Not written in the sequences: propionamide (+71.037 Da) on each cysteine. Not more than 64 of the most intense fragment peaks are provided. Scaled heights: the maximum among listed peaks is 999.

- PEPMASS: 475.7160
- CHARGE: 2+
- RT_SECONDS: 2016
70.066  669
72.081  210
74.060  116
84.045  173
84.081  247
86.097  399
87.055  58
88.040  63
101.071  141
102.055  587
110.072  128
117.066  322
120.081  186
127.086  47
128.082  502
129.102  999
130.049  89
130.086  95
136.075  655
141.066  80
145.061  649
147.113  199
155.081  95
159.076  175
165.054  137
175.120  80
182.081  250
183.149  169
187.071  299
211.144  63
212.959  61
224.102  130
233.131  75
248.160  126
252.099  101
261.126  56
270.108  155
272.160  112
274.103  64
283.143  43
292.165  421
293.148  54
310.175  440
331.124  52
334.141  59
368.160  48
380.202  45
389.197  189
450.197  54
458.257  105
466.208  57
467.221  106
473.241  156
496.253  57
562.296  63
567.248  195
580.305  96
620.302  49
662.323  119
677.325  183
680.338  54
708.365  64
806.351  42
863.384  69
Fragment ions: 182.081 = y1, 310.175 = y2, 473.241 = y3, 620.302 = y4, 677.325 = y5, 863.384 = y7, 145.061 = b2, 274.103 = b3, 331.124 = b4, 292.165 = y2-H2O, 293.148 = y2-NH3, 117.066 = a2, 334.141 = internal EGF, 368.160 = internal GFY, 496.253 = internal GFYK, 84.045 = Imm-E-H2O, 84.081 = Imm-K-NH3, 102.055 = Imm-E, 120.081 = Imm-F, 136.075 = Imm-Y
Leading candidate: SGEGFYKY
Assignment confidence: very high, 99%
Close rivals: n/a
Modified residues: none
Error: -0.7 ppm
Bond coverage: 7 of 7
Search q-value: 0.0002
Neutral mass: 949.417 Da

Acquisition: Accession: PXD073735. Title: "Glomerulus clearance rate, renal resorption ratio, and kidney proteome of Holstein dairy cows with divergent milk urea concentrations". Species sampled: Bos taurus. Sample conditions: strain: German Holstein; material: kidney cortex and medulla; medium: total mixed ration, 15% crude protein. Protein cleavage by trypsin. Measured on Q Exactive HF.